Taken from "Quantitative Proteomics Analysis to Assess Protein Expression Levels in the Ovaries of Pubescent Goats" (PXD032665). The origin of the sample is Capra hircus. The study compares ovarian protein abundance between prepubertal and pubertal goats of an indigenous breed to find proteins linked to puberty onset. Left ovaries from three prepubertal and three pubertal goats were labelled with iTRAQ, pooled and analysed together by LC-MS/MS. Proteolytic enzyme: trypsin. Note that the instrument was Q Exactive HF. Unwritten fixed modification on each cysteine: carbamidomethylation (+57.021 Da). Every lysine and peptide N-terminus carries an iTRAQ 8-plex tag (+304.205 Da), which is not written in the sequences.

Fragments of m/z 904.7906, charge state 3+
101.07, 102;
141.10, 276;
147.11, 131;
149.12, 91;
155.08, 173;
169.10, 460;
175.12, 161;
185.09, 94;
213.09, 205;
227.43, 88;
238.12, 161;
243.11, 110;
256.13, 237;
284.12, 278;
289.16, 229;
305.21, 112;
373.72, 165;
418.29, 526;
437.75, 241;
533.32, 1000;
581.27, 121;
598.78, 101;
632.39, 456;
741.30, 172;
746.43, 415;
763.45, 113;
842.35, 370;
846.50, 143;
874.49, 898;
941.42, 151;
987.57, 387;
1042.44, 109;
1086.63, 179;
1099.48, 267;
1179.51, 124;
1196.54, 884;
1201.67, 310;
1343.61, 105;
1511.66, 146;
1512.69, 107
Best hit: IDVNQLVDPAFPGTVTCYENR, probability 99%
PTMs: only the fixed ones
Mass error: -1.2 ppm
Bonds covered: 18 of 20
Protein match: Zona pellucida sperm-binding protein 2 (ZP2, A0A8C2RY45)
Taxon: Capra hircus
Neutral mass: 2711.350 Da
Termini: one end was not made by the enzyme
Annotation:
m/z 175.12: y1
m/z 289.16: y2
m/z 581.27: y4
m/z 741.30: y5
m/z 842.35: y6
m/z 941.42: y7
m/z 1042.44: y8
m/z 1099.48: y9
m/z 1196.54: y10
m/z 598.78: y10^2
m/z 1343.61: y11
m/z 418.29: b1
m/z 533.32: b2
m/z 632.39: b3
m/z 746.43: b4
m/z 874.49: b5
m/z 987.57: b6
m/z 1086.63: b7
m/z 1201.67: b8
m/z 1179.51: y10-NH3
m/z 846.50: a5
m/z 141.10: internal PA-CO
m/z 155.08: internal PG
m/z 169.10: internal PA
m/z 185.09: internal DP-CO
m/z 213.09: internal DP
m/z 238.12: internal PGT-H2O
m/z 243.11: internal NQ
m/z 256.13: internal PGT
m/z 284.12: internal DPA
m/z 101.07: immonium Q